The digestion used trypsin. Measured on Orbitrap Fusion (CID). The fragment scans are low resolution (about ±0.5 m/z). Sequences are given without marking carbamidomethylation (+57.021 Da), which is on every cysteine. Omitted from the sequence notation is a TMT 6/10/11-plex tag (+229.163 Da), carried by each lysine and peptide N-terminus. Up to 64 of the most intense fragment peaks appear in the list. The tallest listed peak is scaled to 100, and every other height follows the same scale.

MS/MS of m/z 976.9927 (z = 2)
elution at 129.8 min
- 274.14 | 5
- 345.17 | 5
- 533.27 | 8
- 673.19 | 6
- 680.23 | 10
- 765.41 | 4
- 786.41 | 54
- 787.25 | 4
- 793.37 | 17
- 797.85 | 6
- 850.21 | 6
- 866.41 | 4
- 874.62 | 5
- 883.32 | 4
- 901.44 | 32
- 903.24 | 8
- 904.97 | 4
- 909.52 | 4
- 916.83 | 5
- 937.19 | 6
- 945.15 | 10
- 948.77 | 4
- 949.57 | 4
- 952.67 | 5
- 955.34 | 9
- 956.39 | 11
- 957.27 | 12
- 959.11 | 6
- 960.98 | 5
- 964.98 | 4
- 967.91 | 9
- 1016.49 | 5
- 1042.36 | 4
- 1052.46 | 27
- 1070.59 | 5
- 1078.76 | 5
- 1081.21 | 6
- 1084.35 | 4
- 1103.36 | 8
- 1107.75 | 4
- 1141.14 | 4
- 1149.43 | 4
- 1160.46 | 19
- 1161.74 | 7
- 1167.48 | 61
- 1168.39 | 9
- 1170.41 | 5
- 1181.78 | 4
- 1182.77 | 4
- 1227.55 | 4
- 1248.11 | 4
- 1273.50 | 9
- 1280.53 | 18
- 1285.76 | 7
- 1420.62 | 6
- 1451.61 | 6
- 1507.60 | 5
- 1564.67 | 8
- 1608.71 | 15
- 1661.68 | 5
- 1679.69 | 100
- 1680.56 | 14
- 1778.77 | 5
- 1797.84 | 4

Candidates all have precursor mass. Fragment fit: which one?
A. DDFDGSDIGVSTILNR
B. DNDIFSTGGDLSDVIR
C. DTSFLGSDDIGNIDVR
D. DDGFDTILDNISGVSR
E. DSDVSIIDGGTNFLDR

Answer: C
Totals of matched b and y ions: 4 for A, 5 for B, 24 for C, 4 for D and 6 for E.

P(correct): 99%
Marked peaks: {"y2": 274.14, "y6": 673.19, "y7": 786.41, "y8": 901.44, "y9": 1016.49, "y10": 1103.36, "y11": 1160.46, "y12": 1273.50, "y13": 1420.62, "y14": 1507.60, "y15": 1608.71, "b1": 345.17, "b3": 533.27, "b4": 680.23, "b5": 793.37, "b8": 1052.46, "b9": 1167.48, "b10": 1280.53, "b12": 1451.61, "b13": 1564.67, "b14": 1679.69, "b15": 1778.77, "y8-H2O": 883.32, "b9-H2O": 1149.43, "b14-H2O": 1661.68, "a5": 765.41, "a7": 909.52, "parent-H2O²⁺": 967.91, "y7 M+1": 787.25, "b9 M+1": 1168.39, "b14 M+1": 1680.56}